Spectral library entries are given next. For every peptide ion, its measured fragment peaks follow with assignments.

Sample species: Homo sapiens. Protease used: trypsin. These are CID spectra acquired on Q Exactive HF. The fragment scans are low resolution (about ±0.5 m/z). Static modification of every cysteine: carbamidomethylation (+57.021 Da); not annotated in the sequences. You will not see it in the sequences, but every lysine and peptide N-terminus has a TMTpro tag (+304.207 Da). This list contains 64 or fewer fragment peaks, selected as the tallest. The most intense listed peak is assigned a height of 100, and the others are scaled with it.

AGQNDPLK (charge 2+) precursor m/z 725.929
BEGIN PEAKS
376.22,7.4 [b1]
433.28,3.1
451.32,22.6 [y1]
513.26,3.5
514.33,7.8
561.38,9.3 [b3]
614.39,6.1
615.46,4.1
643.44,3.4 [y3-H2O]
658.78,11.9
659.60,4.4
661.45,100.0 [y3]
662.48,14.4 [y3 isotope]
672.20,3.2
673.40,12.2
675.37,5.1 [b4]
676.54,3.5
681.53,4.3
683.41,6.1
690.16,4.2
691.10,10.7
692.31,3.5
693.62,10.5
694.43,3.9
695.30,3.7
698.51,3.3
699.38,6.5
700.06,11.1
702.24,3.0
704.50,6.6
708.38,30.2
709.48,6.5
710.74,3.9
711.61,3.0
713.67,5.8
716.91,18.8 [parent-H2O 2+]
717.58,11.5
776.52,4.7 [y4]
777.42,4.5
778.45,3.7
790.40,95.5 [b5]
791.37,10.8 [b5 isotope]
819.48,3.1
859.46,4.2 [a6]
860.45,3.8
885.52,3.3
890.42,4.7 [y5]
1000.45,16.6 [b7]
1001.73,4.8
1008.23,12.1
1009.25,10.7
1010.29,13.6
1011.15,9.6
1018.56,3.4 [y6]
1075.58,8.6 [y7]
1221.70,4.4
1289.68,4.8
1290.66,11.2
1291.73,7.3
1292.67,7.2
1293.71,15.0
1294.70,6.8
1295.70,15.0
1296.72,9.2
END PEAKS
Confidence: 0.99

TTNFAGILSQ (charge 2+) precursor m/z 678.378
BEGIN PEAKS
234.14,20.2 [y2]
321.22,8.8
322.25,4.3
329.14,8.3 [y3-H2O]
333.22,25.3
347.19,37.9 [y3]
348.22,4.2
358.31,5.6
390.28,6.9
414.22,4.6
448.71,6.0
451.26,23.7
452.30,5.2
484.37,4.0
485.35,6.3
486.33,8.4
487.33,7.0
488.36,7.2
489.38,10.0 [b2-H2O]
505.33,56.2
511.35,4.1
512.27,4.6
516.36,5.7
517.35,9.9 [y5]
538.42,11.7
539.38,4.3
561.88,77.5
568.50,6.9
570.28,18.6 [y6-H2O]
585.43,4.6
586.37,6.8
588.33,16.1 [y6]
591.36,7.8
596.44,13.1
603.43,9.3 [b3-H2O]
605.40,74.9
617.80,5.0
618.49,12.3
621.28,5.0 [b3]
634.33,4.7
635.35,19.3
638.37,7.8
645.24,4.7
650.35,5.3
651.42,5.1
653.37,15.5
660.39,49.3
661.33,10.4
669.37,64.8 [parent-H2O 2+]
669.97,14.7
691.28,6.6
692.01,9.9
748.18,19.4
749.05,4.4
768.37,10.4 [b4]
791.73,15.5
792.51,5.9
839.44,16.5 [b5]
896.50,18.0 [b6]
1009.54,100.0 [b7]
1010.52,18.4 [b7 isotope]
1122.62,66.3 [b8]
1123.60,10.1 [b8 isotope]
1209.63,18.7 [b9]
END PEAKS
Confidence: 0.99